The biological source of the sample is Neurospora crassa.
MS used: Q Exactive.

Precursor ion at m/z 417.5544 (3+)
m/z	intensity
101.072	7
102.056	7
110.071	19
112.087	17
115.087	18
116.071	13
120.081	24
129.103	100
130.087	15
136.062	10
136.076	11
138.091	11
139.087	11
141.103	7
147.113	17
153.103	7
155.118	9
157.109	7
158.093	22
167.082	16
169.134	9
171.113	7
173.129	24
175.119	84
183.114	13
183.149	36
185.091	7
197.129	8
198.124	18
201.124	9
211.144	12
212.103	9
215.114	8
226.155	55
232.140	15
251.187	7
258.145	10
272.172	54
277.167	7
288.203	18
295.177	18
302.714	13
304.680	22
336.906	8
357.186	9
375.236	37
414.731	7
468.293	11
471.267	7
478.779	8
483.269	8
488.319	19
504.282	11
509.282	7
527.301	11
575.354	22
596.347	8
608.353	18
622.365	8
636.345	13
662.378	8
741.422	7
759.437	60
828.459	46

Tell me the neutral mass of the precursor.
That works out to 1249.641 Da: (m/z − 1.00728) × 3.

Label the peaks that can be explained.
175.119,y1 +R
288.203,y2 +L
375.236,y3 +S
488.319,y4 +L
575.354,y5 +S
662.378,y6 +S
759.437,y7 +P
197.129,b2 +VP
157.109,y1-H2O
158.093,y1-NH3
741.422,y7-H2O
828.459,y8-H3PO4
414.731,y8-H3PO4++
478.779,y9-H3PO4++
527.301,y10-H3PO4++
169.134,a2
112.087,R-NH3 immonium

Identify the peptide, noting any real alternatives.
{"VPKS[Phospho]PSSLSLR": "98%"}

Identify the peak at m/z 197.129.
m/z 197.129 is due to b2, that is, the first 2 residues (VP), charge 1+.